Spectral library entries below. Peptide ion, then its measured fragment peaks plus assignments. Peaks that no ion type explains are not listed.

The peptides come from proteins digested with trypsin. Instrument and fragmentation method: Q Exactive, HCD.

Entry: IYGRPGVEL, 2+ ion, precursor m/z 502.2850
70.066, 0.03 <immonium P>
72.082, 0.03 <immonium V>
84.045, 0.02 <immonium E-H2O>
86.097, 1.00 <immonium L/I>
102.056, 0.02 <immonium E>
132.103, 0.13 <y1+>
136.076, 0.32 <immonium Y>
214.130, 0.02 <internal GR>
229.119, 0.02 <internal VE>
243.135, 0.14 <y2-H2O+>
249.161, 0.46 <a2+>
261.146, 0.01 <y2+>
277.156, 0.09 <b2+>
372.215, 0.01 <b7++>
377.194, 0.02 <internal YGR>
383.194, 0.02 <internal PGVE>
436.737, 0.03 <b8++>
490.279, 0.05 <b4+>
514.289, 0.06 <y5+>
670.392, 0.01 <y6+>
709.403, 0.02 <y7-H2O+>
715.428, 0.06 <a7+>
727.413, 0.67 <y7+>
743.422, 0.09 <b7+>
844.470, 0.02 <a8+>
872.465, 0.10 <b8+>
890.477, 0.41 <y8+>
Posterior probability: 99%

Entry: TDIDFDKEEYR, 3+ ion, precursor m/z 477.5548
120.082, 0.60 <immonium F>
136.076, 0.13 <immonium Y>
175.120, 0.19 <y1+>
189.088, 0.48 <a2+>
199.072, 0.09 <b2-H2O+>
201.124, 0.52 <internal DI-CO>
217.083, 0.66 <b2+>
229.119, 0.29 <internal DI>
235.109, 0.20 <internal DF-CO>
263.104, 0.14 <internal DF>
338.184, 0.45 <y2+>
344.147, 0.10 <internal DID>
362.686, 0.19 <y5++>
420.200, 0.13 <y6++>
467.227, 0.20 <y3+>
493.735, 0.74 <y7++>
542.243, 0.08 <y8-H2O++>
551.249, 1.00 <y8++>
596.270, 0.40 <y4+>
598.786, 0.08 <y9-H2O++>
607.791, 0.92 <y9++>
665.305, 0.64 <y10++>
724.366, 0.35 <y5+>
839.393, 0.36 <y6+>
986.461, 0.22 <y7+>
1101.489, 0.24 <y8+>
Posterior probability: 99%

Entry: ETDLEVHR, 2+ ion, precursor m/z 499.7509
72.082, 0.28 <immonium V>
74.061, 0.10 <immonium T>
84.045, 0.15 <immonium E-H2O>
86.097, 1.00 <immonium L/I>
88.040, 0.12 <immonium D>
102.056, 0.25 <a1+>
110.072, 0.48 <immonium H>
175.120, 0.38 <y1+>
203.103, 0.21 <a2+>
213.088, 0.13 <b2-H2O+>
231.098, 0.12 <b2+>
312.179, 0.25 <y2+>
411.249, 0.41 <y3+>
435.228, 0.10 <y7++>
490.746, 0.88 <parent-H2O++>
540.291, 0.54 <y4+>
653.375, 0.13 <y5+>
768.404, 0.29 <y6+>
Posterior probability: 99%

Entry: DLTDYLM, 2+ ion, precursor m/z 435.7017
86.097, 1.00 <immonium L/I>
104.054, 0.21 <immonium M>
136.076, 0.15 <immonium Y>
150.059, 0.51 <y1+>
201.124, 0.29 <a2+>
217.083, 0.03 <internal TD>
229.119, 0.15 <b2+>
263.143, 0.03 <y2+>
279.099, 0.04 <internal DY>
330.167, 0.04 <b3+>
380.147, 0.09 <internal TDY>
392.184, 0.03 <internal DYL>
427.184, 0.06 <parent-NH3++>
445.195, 0.09 <b4+>
Posterior probability: 95%